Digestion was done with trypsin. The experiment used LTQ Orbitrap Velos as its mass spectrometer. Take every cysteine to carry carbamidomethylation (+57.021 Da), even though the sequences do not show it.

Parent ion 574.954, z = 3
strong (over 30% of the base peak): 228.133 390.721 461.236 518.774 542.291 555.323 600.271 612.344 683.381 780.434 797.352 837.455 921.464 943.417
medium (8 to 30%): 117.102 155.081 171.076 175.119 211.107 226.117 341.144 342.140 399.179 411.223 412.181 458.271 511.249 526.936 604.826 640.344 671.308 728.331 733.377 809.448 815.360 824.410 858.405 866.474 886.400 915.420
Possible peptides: {"RGSP(ox)GEAGSAGPAGPP(ox)GLR": "65%", "something unlisted": "35%"}
Neutral mass: 1721.840 Da
Marked peaks: 612.34 (y6), 780.43 (y8), 943.42 (b11), 555.32 (y5), 837.46 (y9), 390.72 (y8++), 683.38 (y7), 600.27 (b6), 797.35 (b9-H2O), 858.41 (a10), 728.33 (b8), 211.11 (internal PP(ox)), 886.40 (b10), 399.18 (b9-H2O++), 458.27 (y4), 815.36 (b9), 915.42 (a11), 671.31 (b7), 226.12 (internal AGP), 155.08 (internal GP), 171.08 (internal P(ox)G), 175.12 (y1)